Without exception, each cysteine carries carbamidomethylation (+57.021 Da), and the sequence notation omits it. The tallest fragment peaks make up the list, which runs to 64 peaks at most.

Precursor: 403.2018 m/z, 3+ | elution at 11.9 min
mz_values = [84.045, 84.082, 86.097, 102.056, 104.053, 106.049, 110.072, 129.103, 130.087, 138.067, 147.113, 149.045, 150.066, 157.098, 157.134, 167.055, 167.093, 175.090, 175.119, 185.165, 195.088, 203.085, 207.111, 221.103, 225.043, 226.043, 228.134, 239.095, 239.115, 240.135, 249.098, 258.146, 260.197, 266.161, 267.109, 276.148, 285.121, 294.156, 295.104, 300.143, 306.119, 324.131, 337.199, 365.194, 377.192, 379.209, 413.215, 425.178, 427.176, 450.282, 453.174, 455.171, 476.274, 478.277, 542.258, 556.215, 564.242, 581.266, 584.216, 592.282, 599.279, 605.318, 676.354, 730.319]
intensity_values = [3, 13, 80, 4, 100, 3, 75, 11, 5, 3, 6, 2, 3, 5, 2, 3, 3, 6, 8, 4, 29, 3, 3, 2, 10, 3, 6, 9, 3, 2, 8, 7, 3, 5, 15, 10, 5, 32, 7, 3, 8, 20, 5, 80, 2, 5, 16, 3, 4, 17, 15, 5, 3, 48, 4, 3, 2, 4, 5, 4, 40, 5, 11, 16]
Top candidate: HGVALMGEHEK (confidence 0.99)
Modified residues: none; Molecular formula: C51H82N16O16S; Calculated mass: 1206.5815 Da; Precursor error: +1.7 ppm; Intensity explained: 85%; Measured neutral mass: 1206.584 Da; Residues the ladder does not order: H1-G2, H9-E10
Fragment ions:
147.113  y1
413.215  y3
207.111  y3^2
542.258  y4
599.279  y5
300.143  y5^2
730.319  y6
195.088  b2
294.156  b3
365.194  b4
478.277  b5
129.103  y1-H2O
130.087  y1-NH3
258.146  y2-H2O
581.266  y5-H2O
276.148  b3-H2O
167.093  a2
266.161  a3
337.199  a4
450.282  a5
157.098  int(GV)
228.134  int(GVA)
239.115  int(EH-CO)
249.098  int(EH-H2O)
267.109  int(EH)
306.119  int(GEH-H2O)
324.131  int(GEH)
453.174  int(GEHE)
455.171  int(MGEH)
84.045  imm E-H2O
84.082  imm K-NH3
86.097  imm L/I
102.056  imm E
104.053  imm M
110.072  imm H

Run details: Cleavage enzyme: trypsin. Fragmentation was done with HCD.